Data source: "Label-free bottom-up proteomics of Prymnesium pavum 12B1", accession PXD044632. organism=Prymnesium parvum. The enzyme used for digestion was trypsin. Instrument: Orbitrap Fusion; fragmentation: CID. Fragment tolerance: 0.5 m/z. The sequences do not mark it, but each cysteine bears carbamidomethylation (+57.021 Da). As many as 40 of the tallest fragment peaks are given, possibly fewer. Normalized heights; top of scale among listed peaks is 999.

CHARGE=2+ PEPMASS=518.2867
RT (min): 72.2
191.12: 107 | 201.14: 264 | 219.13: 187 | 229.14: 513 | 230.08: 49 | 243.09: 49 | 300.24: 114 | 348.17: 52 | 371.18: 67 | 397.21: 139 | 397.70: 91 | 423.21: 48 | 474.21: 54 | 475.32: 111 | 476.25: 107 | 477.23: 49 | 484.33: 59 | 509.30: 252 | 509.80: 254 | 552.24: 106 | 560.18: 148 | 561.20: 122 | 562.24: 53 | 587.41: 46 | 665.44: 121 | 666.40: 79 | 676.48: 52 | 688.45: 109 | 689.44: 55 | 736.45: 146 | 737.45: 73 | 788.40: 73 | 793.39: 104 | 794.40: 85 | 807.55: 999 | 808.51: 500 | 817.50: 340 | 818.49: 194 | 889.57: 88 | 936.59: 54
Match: VEAALEYLK - 99%
Mods: none | Monoisotopic mass: 1034.5648 Da | Precursor mass error: -5.8 ppm | Observed mass: 1034.559 Da
Peak annotations: 201.14 a_2, 229.14 b_2, 300.24 b_3, 371.18 b_4, 423.21 y_3, 484.33 b_5, 509.30 precursor-18^2, 552.24 y_4, 665.44 y_5, 736.45 y_6, 737.45 y_6 M+1, 807.55 y_7, 808.51 y_7 M+1, 889.57 b_8, 936.59 y_8